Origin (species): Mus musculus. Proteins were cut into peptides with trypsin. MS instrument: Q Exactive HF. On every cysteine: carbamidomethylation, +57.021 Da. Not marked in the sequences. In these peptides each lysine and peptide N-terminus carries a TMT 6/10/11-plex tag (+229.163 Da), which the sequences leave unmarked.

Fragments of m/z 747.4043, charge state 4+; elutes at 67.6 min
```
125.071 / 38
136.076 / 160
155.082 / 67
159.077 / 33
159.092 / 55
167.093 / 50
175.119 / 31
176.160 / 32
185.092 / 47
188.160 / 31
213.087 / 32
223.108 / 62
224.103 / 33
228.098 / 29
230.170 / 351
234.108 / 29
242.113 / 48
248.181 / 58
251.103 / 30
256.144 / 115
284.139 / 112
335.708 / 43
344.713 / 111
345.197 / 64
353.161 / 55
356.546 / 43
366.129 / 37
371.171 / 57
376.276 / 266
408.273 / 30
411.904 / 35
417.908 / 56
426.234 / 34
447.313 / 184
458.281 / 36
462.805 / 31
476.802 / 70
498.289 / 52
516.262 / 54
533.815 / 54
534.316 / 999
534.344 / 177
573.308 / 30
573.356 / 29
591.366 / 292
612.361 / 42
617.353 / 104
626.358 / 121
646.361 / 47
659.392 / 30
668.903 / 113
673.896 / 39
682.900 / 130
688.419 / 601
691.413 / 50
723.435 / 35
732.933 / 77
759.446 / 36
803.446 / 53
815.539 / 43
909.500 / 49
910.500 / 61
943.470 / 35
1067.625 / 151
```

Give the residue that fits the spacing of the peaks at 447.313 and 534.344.
Gap: 87.031 | Match: serine (S) | Residue mass: 87.032

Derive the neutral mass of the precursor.
The expression (m/z − 1.00728) × 4 evaluates to 2985.588 Da.

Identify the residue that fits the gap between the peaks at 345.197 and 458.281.
A gap of 113.084 fits leucine or isoleucine (L/I), residue mass 113.084.

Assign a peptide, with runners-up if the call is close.
DIKHDPSLQPWSASYDPGSAK
Confidence: 99%

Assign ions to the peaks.
136.076: immonium Y, 155.082: internal PG, 159.077: internal SA, 159.092: immonium W, 185.092: internal PS, 213.087: internal DP, 223.108: internal SY-CO, 224.103: internal PGS-H2O, 230.170: whole tag, 242.113: internal PGS, 251.103: internal SY, 256.144: internal PW-CO, 284.139: internal PW, 335.708: y5-H2O^2+, 344.713: y5^2+, 345.197: b1, 353.161: internal PWS-H2O, 356.546: b5^3+, 366.129: internal SYD, 371.171: internal PWS, 376.276: y1, 408.273: b3^2+, 417.908: b7^3+, 426.234: internal PSLQ, 447.313: y2, 458.281: b2, 476.802: b4^2+, 498.289: b9^3+, 534.316: b5^2+, 534.344: y3, 573.356: y4-H2O, 591.366: y4, 617.353: b7-H2O^2+, 626.358: b7^2+, 673.896: b8-H2O^2+, 682.900: b8^2+, 688.419: y5, 723.435: internal IKHD, 803.446: y6, 815.539: b3, 1067.625: b5

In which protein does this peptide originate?
Carbonic anhydrase 3 (Ca3, P16015), residues 37 to 57.